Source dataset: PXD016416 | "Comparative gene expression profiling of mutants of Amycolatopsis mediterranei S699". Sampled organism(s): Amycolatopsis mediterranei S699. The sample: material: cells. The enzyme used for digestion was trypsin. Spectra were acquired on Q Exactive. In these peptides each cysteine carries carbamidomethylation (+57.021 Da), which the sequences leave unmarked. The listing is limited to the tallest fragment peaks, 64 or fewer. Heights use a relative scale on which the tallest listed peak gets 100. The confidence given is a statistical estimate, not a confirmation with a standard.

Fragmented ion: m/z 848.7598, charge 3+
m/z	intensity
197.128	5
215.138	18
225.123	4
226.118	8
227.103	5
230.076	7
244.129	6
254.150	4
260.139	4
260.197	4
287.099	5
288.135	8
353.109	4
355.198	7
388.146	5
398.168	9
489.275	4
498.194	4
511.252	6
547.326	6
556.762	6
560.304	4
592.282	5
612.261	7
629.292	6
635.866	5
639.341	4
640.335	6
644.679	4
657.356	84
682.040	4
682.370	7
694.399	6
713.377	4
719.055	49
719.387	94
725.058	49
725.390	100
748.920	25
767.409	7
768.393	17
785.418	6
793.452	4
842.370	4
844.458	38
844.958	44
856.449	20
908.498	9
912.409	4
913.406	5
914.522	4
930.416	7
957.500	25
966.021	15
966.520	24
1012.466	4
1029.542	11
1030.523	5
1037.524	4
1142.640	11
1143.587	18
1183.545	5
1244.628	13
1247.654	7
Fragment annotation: 230.08 = b2 | 260.20 = y2 | 287.10 = b3 | 388.15 = b4 | 398.17 = int. PGNE | 498.19 = b5-H2O | 511.25 = int. PGNEL | 560.30 = y5 | 612.26 = b6-NH3 | 629.29 = b6 | 639.34 = y6-H2O | 640.34 = y6-NH3 | 657.36 = y6 | 767.41 = y7-H2O | 768.39 = y7-NH3 | 785.42 = y7 | 856.45 = y8 | 912.41 = b9-H2O | 913.41 = b9-H2O isotope | 930.42 = b9 | 957.50 = y9 | 1012.47 = b10-NH3 | 1143.59 = y10 | 1183.55 = b12-H2O | 1244.63 = y11
Best hit: DNGTQITEAVTAVTWTAQPGNELK [secure]
Theoretical neutral mass: 2543.2504 Da
Error: +2.8 ppm
Share of listed intensity explained: 31%
Bonds covered: 13 of 23
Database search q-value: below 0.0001
Source protein: YncI copper-binding domain-containing protein (RAM_00475, A0A9R0NQ68)
Residues: 101-124
Order not fixed by the main ion series: D1-N2, Q5-I6, T7-A9, V10-V13, G20-E22, L23-K24